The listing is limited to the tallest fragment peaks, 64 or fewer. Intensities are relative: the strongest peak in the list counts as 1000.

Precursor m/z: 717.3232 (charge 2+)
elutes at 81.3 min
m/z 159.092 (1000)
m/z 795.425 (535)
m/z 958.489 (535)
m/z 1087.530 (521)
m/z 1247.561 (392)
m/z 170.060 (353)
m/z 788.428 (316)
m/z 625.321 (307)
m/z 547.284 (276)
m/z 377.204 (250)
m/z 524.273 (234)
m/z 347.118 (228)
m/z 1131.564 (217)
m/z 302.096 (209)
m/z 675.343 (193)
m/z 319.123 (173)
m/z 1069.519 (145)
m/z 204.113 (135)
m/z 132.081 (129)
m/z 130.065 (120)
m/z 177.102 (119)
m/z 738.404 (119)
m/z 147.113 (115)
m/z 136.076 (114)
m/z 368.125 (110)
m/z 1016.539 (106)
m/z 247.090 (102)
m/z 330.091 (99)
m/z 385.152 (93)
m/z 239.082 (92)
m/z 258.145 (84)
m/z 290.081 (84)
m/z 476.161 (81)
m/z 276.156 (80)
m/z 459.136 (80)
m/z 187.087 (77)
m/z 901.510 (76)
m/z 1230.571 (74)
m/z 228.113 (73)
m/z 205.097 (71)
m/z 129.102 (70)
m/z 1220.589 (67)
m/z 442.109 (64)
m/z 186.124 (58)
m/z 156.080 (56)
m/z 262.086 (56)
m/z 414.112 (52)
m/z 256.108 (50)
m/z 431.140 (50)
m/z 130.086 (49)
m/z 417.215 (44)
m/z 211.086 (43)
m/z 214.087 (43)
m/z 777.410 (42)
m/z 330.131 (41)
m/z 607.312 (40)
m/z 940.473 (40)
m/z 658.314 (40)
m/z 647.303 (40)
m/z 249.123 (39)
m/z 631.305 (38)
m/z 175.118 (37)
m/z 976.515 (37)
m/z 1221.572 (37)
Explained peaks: y1-H2O at 129.102 | y1-NH3 at 130.086 | imm Y at 136.076 | y1 at 147.113 | imm W at 159.092 | TF internal at 249.123 | y2-H2O at 258.145 | C[+57.0215]E-CO internal at 262.086 | y2 at 276.156 | C[+57.0215]E internal at 290.081 | a2 at 319.123 | b2 at 347.118 | y3 at 377.204 | b3 at 476.161 | y4 at 524.273 | y5-H2O at 607.312 | y5 at 625.321 | y6 at 738.404 | y7-H2O at 777.410 | y7 at 795.425 | y8-H2O at 940.473 | y8 at 958.489 | y9-H2O at 1069.519 | y9 at 1087.530 | y10 at 1247.561
Suggested sequence: WC[+57.0215]EYGLTFTEK
Confidence in the match: near certain, 99%
Also possible: nothing close
Formula: C66H92N14O20S
Matched intensity: 58%
Protein: Non-selective voltage-gated ion channel VDAC2 (VDAC2, P45880)
Protein's organism: Homo sapiens
Observed mass: 1432.632 Da
Residues the ladder does not order: none

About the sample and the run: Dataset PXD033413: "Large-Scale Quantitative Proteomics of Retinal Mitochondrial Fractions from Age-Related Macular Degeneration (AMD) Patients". This sample is of Homo sapiens origin. Sample conditions: material: retinal pigment epithelium, organelle-enriched fraction; clinical group: early AMD (Minnesota Grading System stage 2). Protein cleavage by trypsin. Note that the instrument was Orbitrap Fusion Lumos.